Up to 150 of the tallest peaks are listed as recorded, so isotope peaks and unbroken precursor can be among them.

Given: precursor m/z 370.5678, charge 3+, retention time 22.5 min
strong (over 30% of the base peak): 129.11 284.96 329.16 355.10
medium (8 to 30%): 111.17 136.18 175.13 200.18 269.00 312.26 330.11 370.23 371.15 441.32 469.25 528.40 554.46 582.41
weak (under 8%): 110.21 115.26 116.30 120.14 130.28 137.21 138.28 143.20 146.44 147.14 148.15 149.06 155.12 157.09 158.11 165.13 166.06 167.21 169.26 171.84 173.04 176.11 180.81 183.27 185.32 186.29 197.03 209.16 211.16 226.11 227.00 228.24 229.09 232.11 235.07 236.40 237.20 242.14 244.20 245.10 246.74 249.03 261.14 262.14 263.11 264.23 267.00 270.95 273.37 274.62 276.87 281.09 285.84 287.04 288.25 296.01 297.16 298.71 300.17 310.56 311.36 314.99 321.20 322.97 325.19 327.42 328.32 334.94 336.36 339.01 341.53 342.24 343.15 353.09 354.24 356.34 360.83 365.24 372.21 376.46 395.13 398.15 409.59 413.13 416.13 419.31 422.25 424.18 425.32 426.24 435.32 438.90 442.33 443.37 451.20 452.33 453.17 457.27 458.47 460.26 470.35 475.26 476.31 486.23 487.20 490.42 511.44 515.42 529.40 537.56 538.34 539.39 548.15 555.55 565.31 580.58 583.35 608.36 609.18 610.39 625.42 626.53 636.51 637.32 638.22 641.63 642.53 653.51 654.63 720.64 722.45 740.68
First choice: (carb)-RAVVLAKPGR (80%) or anything else (20%)
Peak identities:
m/z 136.18: b2^2
m/z 175.13: y1
m/z 200.18: b1
m/z 232.11: y2
m/z 329.16: y3
m/z 342.24: a3
m/z 441.32: a4
m/z 452.33: b4-NH3
m/z 453.17: b4-NH3 13C
m/z 457.27: y4
m/z 469.25: b4
m/z 470.35: b4 13C
m/z 528.40: y5
m/z 529.40: y5 13C
m/z 582.41: b5
m/z 583.35: b5 13C
m/z 653.51: b6
m/z 654.63: b6 13C

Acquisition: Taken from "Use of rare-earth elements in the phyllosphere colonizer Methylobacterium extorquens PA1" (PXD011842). Origin (species): Methylorubrum extorquens PA1. Experimental condition: strain: PA1; material: bacterial cells. The digesting enzyme was trypsin. Peptides were fragmented with HCD and the spectra were recorded on Orbitrap Fusion. MS2 resolution: low (0.5 m/z tolerance).